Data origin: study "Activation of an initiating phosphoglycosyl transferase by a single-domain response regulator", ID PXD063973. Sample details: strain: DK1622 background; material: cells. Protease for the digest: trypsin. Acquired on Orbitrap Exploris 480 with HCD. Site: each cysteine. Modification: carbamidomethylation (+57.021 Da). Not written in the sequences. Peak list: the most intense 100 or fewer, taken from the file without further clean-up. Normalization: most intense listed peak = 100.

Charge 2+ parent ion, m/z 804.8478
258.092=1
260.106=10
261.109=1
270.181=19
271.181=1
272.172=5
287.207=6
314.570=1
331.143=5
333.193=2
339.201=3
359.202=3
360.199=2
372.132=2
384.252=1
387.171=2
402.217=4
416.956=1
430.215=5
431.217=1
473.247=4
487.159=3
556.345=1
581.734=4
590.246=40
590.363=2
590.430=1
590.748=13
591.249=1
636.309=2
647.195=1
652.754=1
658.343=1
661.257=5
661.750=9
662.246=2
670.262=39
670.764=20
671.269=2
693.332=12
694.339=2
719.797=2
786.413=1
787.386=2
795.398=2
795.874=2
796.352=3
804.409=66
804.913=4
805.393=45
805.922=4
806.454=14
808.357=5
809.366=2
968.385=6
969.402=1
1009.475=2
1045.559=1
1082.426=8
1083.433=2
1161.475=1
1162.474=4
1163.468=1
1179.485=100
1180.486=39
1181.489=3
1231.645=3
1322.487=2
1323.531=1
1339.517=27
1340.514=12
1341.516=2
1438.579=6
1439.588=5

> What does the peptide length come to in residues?
It contains 14 residues.

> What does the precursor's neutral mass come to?
1607.681 Da, obtained as 2 × (m/z − 1.00728).

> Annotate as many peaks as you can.
internal CP at 258.092, internal VC at 260.106, internal VC 13C at 261.109, b3 at 270.181, b3 13C at 271.181, y2 at 272.172, y3 at 359.202, internal CPN at 372.132, a4 at 402.217, b4 at 430.215, b4 13C at 431.217, y4 at 473.247, internal PNCD at 487.159, y10-NH3++ at 581.734, y10++ at 590.246, y10++ 13C at 590.748, y10++ 13C2 at 591.249, y5 at 636.309, y11-H2O++ at 661.257, y11-NH3++ at 661.750, y11-NH3++ 13C at 662.246, y11++ at 670.262, y11++ 13C at 670.764, y11++ 13C2 at 671.269, y6 at 693.332, y6 13C at 694.339, y12++ at 719.797, y7 at 808.357, y7 13C at 809.366, y8 at 968.385, y9 at 1082.426, y9 13C at 1083.433, y10-H2O at 1161.475, y10 at 1179.485, y10 13C at 1180.486, y10 13C2 at 1181.489, y11-NH3 at 1322.487, y11 at 1339.517, y11 13C at 1340.514, y11 13C2 at 1341.516, y12 at 1438.579, y12 13C at 1439.588

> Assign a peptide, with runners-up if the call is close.
AVVCPNCDGYNSPR
Estimated confidence: 0.99

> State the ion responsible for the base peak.
m/z 1179.485 is identified as y10, representing the last 10 residues (PNCDGYNSPR), charge 1+.